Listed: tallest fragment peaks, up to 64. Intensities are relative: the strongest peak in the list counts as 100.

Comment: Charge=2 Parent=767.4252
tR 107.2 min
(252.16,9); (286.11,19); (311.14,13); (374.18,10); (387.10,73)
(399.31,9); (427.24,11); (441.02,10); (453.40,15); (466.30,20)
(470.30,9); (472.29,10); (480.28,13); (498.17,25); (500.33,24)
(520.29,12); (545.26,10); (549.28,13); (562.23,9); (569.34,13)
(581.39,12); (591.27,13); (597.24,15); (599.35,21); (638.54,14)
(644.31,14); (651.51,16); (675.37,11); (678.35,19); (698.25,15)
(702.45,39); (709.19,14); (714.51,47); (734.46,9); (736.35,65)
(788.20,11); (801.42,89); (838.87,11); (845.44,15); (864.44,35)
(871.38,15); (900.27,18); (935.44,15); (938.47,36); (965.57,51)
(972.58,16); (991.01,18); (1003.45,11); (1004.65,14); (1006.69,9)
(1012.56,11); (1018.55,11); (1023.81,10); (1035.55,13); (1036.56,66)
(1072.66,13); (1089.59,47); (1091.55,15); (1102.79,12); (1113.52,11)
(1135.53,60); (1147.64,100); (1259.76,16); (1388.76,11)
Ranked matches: {"DAVLVATQHVIPDR": 0.99}
Mods: none
Mass error: +3.1 ppm
Share of listed intensity explained: 43%
Backbone bonds with an ion: 9 of 13
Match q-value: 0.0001
From protein: Proteasome subunit alpha type (Pa, Q9UAB4)
Species: Leishmania donovani
Precursor neutral mass: 1532.836 Da
Peak labels:
b3: 286.11
y3: 387.10
b4: 399.31
a5: 470.30
b5-H2O: 480.28
b5: 498.17
y4: 500.33
b6: 569.34
y5: 599.35
y6: 736.35
y7: 864.44
b9: 935.44
y8: 965.57
y9-H2O: 1018.55
y9: 1036.56
y10: 1135.53
b11: 1147.64

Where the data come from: In terms of species, the sample is from Leishmania donovani. Sample conditions: strain: HU3; material: promastigote cells; time: mid-logarithmic growth phase; medium: RPMI with 10% fetal bovine serum and hemin. The proteins underwent trypsin digestion. Spectrometer: LTQ Orbitrap Velos. Expect fragment mass errors of up to 0.5 m/z.